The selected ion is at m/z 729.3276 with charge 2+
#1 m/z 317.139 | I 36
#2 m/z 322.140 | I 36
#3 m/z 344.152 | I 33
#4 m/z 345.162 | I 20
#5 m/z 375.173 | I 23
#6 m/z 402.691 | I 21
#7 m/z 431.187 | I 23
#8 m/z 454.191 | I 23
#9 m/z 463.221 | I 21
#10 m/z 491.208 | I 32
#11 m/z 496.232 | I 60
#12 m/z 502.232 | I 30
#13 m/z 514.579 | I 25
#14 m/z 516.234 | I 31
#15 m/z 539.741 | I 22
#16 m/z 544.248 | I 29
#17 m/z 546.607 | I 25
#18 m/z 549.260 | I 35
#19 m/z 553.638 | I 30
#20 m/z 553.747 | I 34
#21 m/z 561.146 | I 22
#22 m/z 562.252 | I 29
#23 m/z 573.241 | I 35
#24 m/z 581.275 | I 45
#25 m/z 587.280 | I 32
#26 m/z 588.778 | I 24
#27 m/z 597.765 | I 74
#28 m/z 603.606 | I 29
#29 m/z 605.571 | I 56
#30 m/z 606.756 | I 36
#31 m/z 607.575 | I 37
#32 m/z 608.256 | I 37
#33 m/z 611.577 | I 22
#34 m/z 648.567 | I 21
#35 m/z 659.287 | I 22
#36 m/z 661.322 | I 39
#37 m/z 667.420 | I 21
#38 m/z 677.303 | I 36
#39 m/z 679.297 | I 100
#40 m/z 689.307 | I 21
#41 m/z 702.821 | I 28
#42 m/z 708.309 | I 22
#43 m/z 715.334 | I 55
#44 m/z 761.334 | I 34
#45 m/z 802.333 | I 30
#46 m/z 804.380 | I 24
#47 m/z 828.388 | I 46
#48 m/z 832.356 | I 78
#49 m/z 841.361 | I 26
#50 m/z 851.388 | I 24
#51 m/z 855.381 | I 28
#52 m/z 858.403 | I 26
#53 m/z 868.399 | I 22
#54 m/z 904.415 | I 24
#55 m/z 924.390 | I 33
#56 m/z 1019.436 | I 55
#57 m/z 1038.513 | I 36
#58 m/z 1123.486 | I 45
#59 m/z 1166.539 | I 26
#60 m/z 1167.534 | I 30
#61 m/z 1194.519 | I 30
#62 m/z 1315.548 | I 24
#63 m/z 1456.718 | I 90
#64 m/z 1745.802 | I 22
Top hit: AYSASQATAASNAASS
Est. probability: 80%
Neutral mass: 1456.641 Da
Fragment annotation:
#1 m/z 317.139 | I 36 | ion y4-H2O
#2 m/z 322.140 | I 36 | ion b3
#3 m/z 344.152 | I 33 | ion none
#4 m/z 345.162 | I 20 | ion none
#5 m/z 375.173 | I 23 | ion b4-H2O
#6 m/z 402.691 | I 21 | ion none
#7 m/z 431.187 | I 23 | ion y5-H2O
#8 m/z 454.191 | I 23 | ion none
#9 m/z 463.221 | I 21 | ion none
#10 m/z 491.208 | I 32 | ion none
#11 m/z 496.232 | I 60 | ion none
#12 m/z 502.232 | I 30 | ion none
#13 m/z 514.579 | I 25 | ion none
#14 m/z 516.234 | I 31 | ion none
#15 m/z 539.741 | I 22 | ion none
#16 m/z 544.248 | I 29 | ion none
#17 m/z 546.607 | I 25 | ion none
#18 m/z 549.260 | I 35 | ion none
#19 m/z 553.638 | I 30 | ion none
#20 m/z 553.747 | I 34 | ion none
#21 m/z 561.146 | I 22 | ion none
#22 m/z 562.252 | I 29 | ion none
#23 m/z 573.241 | I 35 | ion none
#24 m/z 581.275 | I 45 | ion none
#25 m/z 587.280 | I 32 | ion none
#26 m/z 588.778 | I 24 | ion none
#27 m/z 597.765 | I 74 | ion none
#28 m/z 603.606 | I 29 | ion none
#29 m/z 605.571 | I 56 | ion none
#30 m/z 606.756 | I 36 | ion none
#31 m/z 607.575 | I 37 | ion none
#32 m/z 608.256 | I 37 | ion b6
#33 m/z 611.577 | I 22 | ion none
#34 m/z 648.567 | I 21 | ion none
#35 m/z 659.287 | I 22 | ion none
#36 m/z 661.322 | I 39 | ion none
#37 m/z 667.420 | I 21 | ion none
#38 m/z 677.303 | I 36 | ion none
#39 m/z 679.297 | I 100 | ion b7
#40 m/z 689.307 | I 21 | ion none
#41 m/z 702.821 | I 28 | ion none
#42 m/z 708.309 | I 22 | ion none
#43 m/z 715.334 | I 55 | ion none
#44 m/z 761.334 | I 34 | ion y9-H2O
#45 m/z 802.333 | I 30 | ion none
#46 m/z 804.380 | I 24 | ion none
#47 m/z 828.388 | I 46 | ion none
#48 m/z 832.356 | I 78 | ion y10-H2O
#49 m/z 841.361 | I 26 | ion none
#50 m/z 851.388 | I 24 | ion b9
#51 m/z 855.381 | I 28 | ion none
#52 m/z 858.403 | I 26 | ion none
#53 m/z 868.399 | I 22 | ion none
#54 m/z 904.415 | I 24 | ion b10-H2O
#55 m/z 924.390 | I 33 | ion none
#56 m/z 1019.436 | I 55 | ion none
#57 m/z 1038.513 | I 36 | ion none
#58 m/z 1123.486 | I 45 | ion b12
#59 m/z 1166.539 | I 26 | ion none
#60 m/z 1167.534 | I 30 | ion none
#61 m/z 1194.519 | I 30 | ion b13
#62 m/z 1315.548 | I 24 | ion none
#63 m/z 1456.718 | I 90 | ion none
#64 m/z 1745.802 | I 22 | ion none

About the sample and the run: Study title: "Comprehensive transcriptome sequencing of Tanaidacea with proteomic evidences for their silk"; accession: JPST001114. The analysed material came from Zeuxo ezoensis. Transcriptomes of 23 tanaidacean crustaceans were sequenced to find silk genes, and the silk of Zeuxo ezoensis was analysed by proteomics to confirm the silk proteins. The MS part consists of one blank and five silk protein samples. Enzymatic digestion was performed using trypsin. Instrument used: timsTOF Pro.